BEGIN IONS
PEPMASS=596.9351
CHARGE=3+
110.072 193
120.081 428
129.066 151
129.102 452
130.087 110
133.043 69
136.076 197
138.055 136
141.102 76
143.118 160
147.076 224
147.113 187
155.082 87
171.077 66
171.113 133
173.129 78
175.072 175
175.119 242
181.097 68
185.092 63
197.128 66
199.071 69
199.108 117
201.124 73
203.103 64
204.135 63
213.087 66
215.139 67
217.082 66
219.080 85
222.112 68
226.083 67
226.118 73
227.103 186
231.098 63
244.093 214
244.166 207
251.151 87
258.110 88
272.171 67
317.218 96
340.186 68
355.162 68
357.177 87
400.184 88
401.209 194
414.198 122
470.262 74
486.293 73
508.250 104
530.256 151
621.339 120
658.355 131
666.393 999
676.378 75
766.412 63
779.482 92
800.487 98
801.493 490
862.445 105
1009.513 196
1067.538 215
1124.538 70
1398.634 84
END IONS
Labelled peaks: y1 = 175.119, y3 = 401.209, y4 = 530.256, y5 = 658.355, y7 = 862.445, y8 = 1009.513, y9 = 1124.538, y11-NH3 = 1398.634, b2-CH4SO = 181.097, Imm-F = 120.081, Imm-Y = 136.076
Matches:
1. M[Oxidation]PEQYDFGFKEPER - 99%
Mods: oxidation on M1
Cleavages seen: 7 of 13
Measured neutral mass: 1787.783 Da
Stretches of unproven order: M1-Y5, G8-F9, P12-E13

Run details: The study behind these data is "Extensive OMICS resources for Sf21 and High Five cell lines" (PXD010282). Species listed for the study: Spodoptera frugiperda and Trichoplusia ni. Conditions of this sample: strain: Sf21; material: cells; extract: tryptic peptides, high pH reversed-phase prefractionated; method: MaxQuant Andromeda peak list, HCD FTMS. Protein digestion was performed with trypsin. Fragments with a clear isotope pattern were recalculated as singly charged ions.